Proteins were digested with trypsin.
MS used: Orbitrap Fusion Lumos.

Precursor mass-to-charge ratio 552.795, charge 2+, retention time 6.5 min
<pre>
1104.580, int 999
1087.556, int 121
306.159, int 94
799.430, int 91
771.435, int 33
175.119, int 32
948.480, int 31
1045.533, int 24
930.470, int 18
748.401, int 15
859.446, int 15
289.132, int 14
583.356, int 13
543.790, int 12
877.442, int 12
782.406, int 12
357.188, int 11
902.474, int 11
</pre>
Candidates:
1. RAEILSEMR (0.99)
Theoretical neutral mass: 1103.5757 Da
Matched intensity: 90%
Cleavages seen: 6 of 8
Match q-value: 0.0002
Residues whose order the peaks leave open: S6-E7
Peak labels:
<pre>
1104.580, int 999 precursor
1087.556, int 121 unassigned
306.159, int 94 y2
799.430, int 91 b7
771.435, int 33 a7
175.119, int 32 y1
948.480, int 31 y8
1045.533, int 24 unassigned
930.470, int 18 b8
748.401, int 15 y6
859.446, int 15 unassigned
289.132, int 14 y2-17
583.356, int 13 b5
543.790, int 12 precursor-18^2+
877.442, int 12 y7
782.406, int 12 b7-17
357.188, int 11 b3
902.474, int 11 a8
</pre>